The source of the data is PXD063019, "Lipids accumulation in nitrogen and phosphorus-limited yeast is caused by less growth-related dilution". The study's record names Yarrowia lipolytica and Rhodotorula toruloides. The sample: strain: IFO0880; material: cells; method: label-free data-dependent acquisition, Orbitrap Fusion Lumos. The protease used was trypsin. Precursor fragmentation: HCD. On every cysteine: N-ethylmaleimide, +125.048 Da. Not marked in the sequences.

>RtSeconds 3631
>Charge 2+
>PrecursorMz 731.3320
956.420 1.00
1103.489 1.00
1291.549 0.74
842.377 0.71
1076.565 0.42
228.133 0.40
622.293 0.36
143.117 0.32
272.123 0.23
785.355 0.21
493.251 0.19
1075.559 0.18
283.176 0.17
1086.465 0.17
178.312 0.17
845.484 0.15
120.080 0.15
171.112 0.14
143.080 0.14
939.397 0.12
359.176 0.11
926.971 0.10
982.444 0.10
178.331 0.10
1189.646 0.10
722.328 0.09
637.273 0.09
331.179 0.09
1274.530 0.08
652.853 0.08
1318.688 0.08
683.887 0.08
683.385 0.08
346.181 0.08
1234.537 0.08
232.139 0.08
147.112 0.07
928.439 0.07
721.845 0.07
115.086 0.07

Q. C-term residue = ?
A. Arginine [R].

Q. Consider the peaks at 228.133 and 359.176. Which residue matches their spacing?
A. Delta = 131.043; match: methionine (M) (residue mass 131.040).

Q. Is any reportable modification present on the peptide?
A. No.

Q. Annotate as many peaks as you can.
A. 232.14 (y2 +GR), 346.18 (y3 +N), 493.25 (y4 +F), 622.29 (y5 +E), 785.36 (y6 +Y), 842.38 (y7 +G), 956.42 (y8 +N), 1103.49 (y9 +F), 1234.54 (y10 +M), 1291.55 (y11 +G), 171.11 (b2 +AV), 228.13 (b3 +G), 359.18 (b4 +M), 939.40 (y8-NH3), 1086.47 (y9-NH3), 1274.53 (y11-NH3), 637.27 (y11-H2O++), 143.12 (a2), 331.18 (a4), 722.33 (precursor-H2O++), 120.08 (F immonium)

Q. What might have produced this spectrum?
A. AVGMFNGYEFNGR
How sure: 99%
Competing matches: none